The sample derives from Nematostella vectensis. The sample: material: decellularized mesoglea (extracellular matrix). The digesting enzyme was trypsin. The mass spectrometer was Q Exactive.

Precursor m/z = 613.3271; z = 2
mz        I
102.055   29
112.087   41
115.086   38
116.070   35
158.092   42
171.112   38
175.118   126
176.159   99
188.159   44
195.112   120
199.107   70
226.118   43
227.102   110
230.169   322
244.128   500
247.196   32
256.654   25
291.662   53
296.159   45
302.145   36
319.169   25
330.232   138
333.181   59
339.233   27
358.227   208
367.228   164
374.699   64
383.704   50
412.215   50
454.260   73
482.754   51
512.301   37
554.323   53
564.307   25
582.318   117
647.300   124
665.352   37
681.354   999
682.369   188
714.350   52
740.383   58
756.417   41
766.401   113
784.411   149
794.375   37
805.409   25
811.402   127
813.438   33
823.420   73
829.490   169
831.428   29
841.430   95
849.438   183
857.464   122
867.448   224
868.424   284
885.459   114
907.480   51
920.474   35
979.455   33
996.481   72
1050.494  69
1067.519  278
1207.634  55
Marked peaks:
- y1, 175.118
- y3, 319.169
- y7, 714.350
- y8, 811.402
- y9, 868.424
- b1, 358.227
- b3, 512.301
- b5, 682.369
- b7, 907.480
- y1-NH3, 158.092
- y3-NH3, 302.145
- y8-NH3, 794.375
- a1, 330.232
- imm R-NH3, 112.087
- tag ion, 230.169
Candidate peptides:
1) [TMT6plex]-QGPP[Oxidation]GPQGSR [0.75]